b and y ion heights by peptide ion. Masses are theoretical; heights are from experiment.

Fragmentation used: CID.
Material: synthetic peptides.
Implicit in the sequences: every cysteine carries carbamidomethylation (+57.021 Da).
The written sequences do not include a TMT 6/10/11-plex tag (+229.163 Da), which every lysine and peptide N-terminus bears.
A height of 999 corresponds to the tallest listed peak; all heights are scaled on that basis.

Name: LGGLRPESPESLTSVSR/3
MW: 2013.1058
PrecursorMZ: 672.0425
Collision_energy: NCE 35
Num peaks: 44
262.151 40 y2
275.153 10 y5^2+
331.695 20 y6^2+
343.254 60 b1
361.219 50 y3
363.745 220 b5^2+
375.211 20 y7^2+
400.276 60 b2
412.271 160 b6^2+
439.733 20 y8^2+
448.251 220 y4
457.297 60 b3
476.793 999 b7^2+
488.259 420 y9^2+
520.309 869 b8^2+
531.775 130 y10^2+
549.299 440 y5
568.835 150 b9^2+
570.381 70 b4
596.296 430 y11^2+
633.356 759 b10^2+
644.823 290 y12^2+
662.383 709 y6
676.872 120 b11^2+
722.873 40 y13^2+
726.482 450 b5
733.414 280 b12^2+
749.415 799 y7
779.415 50 y14^2+
783.938 240 b13^2+
807.926 120 y15^2+
823.535 40 b6
827.454 180 b14^2+
836.437 90 y16^2+
876.988 140 b15^2+
878.458 360 y8
920.504 250 b16^2+
952.578 260 b7
975.511 869 y9
1039.610 260 b8
1062.543 460 y10
1191.585 80 y11
1265.705 10 b10
1288.638 120 y12

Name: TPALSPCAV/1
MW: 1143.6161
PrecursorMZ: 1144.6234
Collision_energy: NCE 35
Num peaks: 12
331.218 60 b1
428.271 10 b2
446.207 190 y4
499.308 240 b3
533.239 50 y5
612.392 490 b4
646.323 10 y6
699.424 999 b5
796.477 70 b6
814.413 589 y8
956.507 150 b7
1027.544 350 b8

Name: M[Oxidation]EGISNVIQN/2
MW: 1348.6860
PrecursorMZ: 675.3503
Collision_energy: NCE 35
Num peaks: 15
261.119 277 y2
374.203 263 y3
377.206 28 b1
473.272 97 y4
506.248 28 b2
563.270 69 b3
587.315 111 y5
763.386 153 b5
787.431 14 y7
844.452 14 y8
877.429 180 b6
973.495 28 y9
976.497 860 b7
1089.581 999 b8
1217.640 28 b9

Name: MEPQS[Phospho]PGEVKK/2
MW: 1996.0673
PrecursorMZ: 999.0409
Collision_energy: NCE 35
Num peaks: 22
361.211 50 b1
376.276 60 y1
490.253 340 b2
558.363 40 y6^2+
587.306 20 b3
641.862 20 y7^2+
705.892 250 y8^2+
715.365 70 b4
733.534 110 y2
754.418 60 y9^2+
811.407 70 b10^2+
832.602 120 y3
882.363 30 b5
961.645 40 y4
1018.666 20 y5
1115.719 999 y6
1165.480 40 b8
1264.548 50 b9
1282.717 20 y7
1410.776 110 y8
1507.829 130 y9
1621.806 20 b10

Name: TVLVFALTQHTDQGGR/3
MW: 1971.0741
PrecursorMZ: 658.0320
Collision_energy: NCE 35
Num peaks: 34
232.140 10 y2
289.162 50 y3
331.218 30 b1
385.681 150 y7^2+
417.220 619 y4
430.286 260 b2
449.710 10 y8^2+
500.234 120 y9^2+
532.247 200 y5
543.370 210 b3
556.776 100 y10^2+
592.294 140 y11^2+
633.295 579 y6
642.439 769 b4
665.829 20 y12^2+
670.400 60 b10^2+
715.363 20 y13^2+
720.924 170 b11^2+
770.354 999 y7
771.905 100 y14^2+
778.438 869 b12^2+
789.507 440 b5
821.439 30 y15^2+
842.467 100 b13^2+
860.544 739 b6
870.978 20 b14^2+
898.413 250 y8
899.488 200 b15^2+
973.628 230 b7
999.460 260 y9
1074.676 100 b8
1112.544 70 y10
1183.581 30 y11
1202.735 60 b9

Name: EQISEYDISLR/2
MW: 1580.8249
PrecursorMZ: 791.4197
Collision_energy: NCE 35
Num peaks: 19
359.213 120 b1
375.235 30 y3
448.230 20 y7^2+
487.271 170 b2
488.319 999 y4
600.355 130 b3
603.346 20 y5
687.387 80 b4
766.409 210 y6
816.430 140 b5
895.452 70 y7
979.493 70 b6
982.484 130 y8
1094.520 729 b7
1095.568 909 y9
1207.604 100 b8
1223.627 50 y10
1294.636 30 b9
1407.720 40 b10

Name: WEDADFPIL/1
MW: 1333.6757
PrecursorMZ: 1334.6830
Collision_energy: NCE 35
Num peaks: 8
416.250 20 b1
545.292 60 b2
660.319 290 b3
731.356 60 b4
846.383 999 b5
993.452 769 b6
1090.504 100 b7
1203.588 340 b8

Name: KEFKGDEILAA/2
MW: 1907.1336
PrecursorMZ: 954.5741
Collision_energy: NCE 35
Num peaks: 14
587.428 40 b1
596.842 10 y9^2+
639.413 30 b5^2+
696.926 999 b6^2+
716.471 60 b2
761.448 490 b7^2+
817.990 390 b8^2+
863.539 10 b3
874.532 919 b9^2+
910.050 470 b10^2+
1045.609 10 y8
1192.677 50 y9
1220.797 10 b4
1321.720 20 y10

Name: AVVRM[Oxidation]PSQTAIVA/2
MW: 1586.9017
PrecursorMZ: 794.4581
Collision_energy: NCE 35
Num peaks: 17
301.207 20 b1
400.276 30 b2
499.344 20 b3
557.816 10 b8^2+
594.824 20 y11^2+
608.339 30 b9^2+
644.358 390 y12^2+
655.445 30 b4
700.400 999 b11^2+
749.934 400 b12^2+
802.481 20 b5
1089.572 20 y10
1114.624 10 b8
1188.641 20 y11
1286.709 20 b10
1287.709 30 y12
1399.793 20 b11

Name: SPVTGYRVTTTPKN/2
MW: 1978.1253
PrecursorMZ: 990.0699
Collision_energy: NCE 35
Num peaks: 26
317.202 98 b1
490.319 16 y2
513.323 82 b3
573.346 33 y8^2+
587.371 328 y3
614.371 82 b4
646.364 33 b10^2+
671.393 98 b5
683.388 33 y10^2+
688.419 98 y4
696.888 33 b11^2+
733.912 33 y11^2+
745.414 33 b12^2+
789.467 82 y5
831.972 311 y13^2+
834.456 82 b6
890.514 115 y6
924.043 999 b13^2+
1089.625 49 b8
1145.684 49 y8
1190.673 65 b9
1291.721 65 b10
1365.769 82 y10
1392.768 262 b11
1466.816 49 y11
1662.938 147 y13

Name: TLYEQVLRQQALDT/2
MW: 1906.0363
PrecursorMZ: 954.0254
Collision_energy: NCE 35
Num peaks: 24
331.218 200 b1
416.220 70 y7^2+
444.302 350 b2
522.296 10 y9^2+
586.325 10 y10^2+
607.365 390 b3
732.378 10 y12^2+
736.408 709 b4
744.922 20 b10^2+
780.441 30 b11^2+
788.920 30 y13^2+
831.432 360 y7
836.983 40 b12^2+
864.466 999 b5
894.496 50 b13^2+
944.516 519 y8
963.535 629 b6
1043.584 370 y9
1076.619 739 b7
1171.643 539 y10
1300.686 430 y11
1463.749 529 y12
1559.874 20 b11
1576.833 330 y13

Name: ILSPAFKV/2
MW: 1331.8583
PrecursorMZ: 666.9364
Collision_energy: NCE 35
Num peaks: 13
343.254 420 b1
456.338 400 b2
475.344 150 y2
543.370 679 b3
608.397 559 b7^2+
622.413 120 y3
640.423 10 b4
693.450 60 y4
711.460 70 b5
790.502 999 y5
858.529 100 b6
877.534 649 y6
990.619 739 y7

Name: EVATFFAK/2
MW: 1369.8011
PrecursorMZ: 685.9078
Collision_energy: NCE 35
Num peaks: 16
359.213 999 b1
376.276 480 y1
447.313 559 y2
457.271 40 y6^2+
458.281 789 b2
506.805 10 y7^2+
529.318 769 b3
594.381 819 y3
630.366 639 b4
741.450 629 y4
777.434 430 b5
842.497 769 y5
913.534 989 y6
924.503 390 b6
995.540 340 b7
1012.603 729 y7

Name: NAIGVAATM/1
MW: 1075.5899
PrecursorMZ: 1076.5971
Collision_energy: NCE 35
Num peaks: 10
344.213 120 b1
415.250 270 b2
528.334 440 b3
585.356 440 b4
662.354 10 y7
684.424 829 b5
733.391 10 y8
755.461 919 b6
826.498 999 b7
927.546 749 b8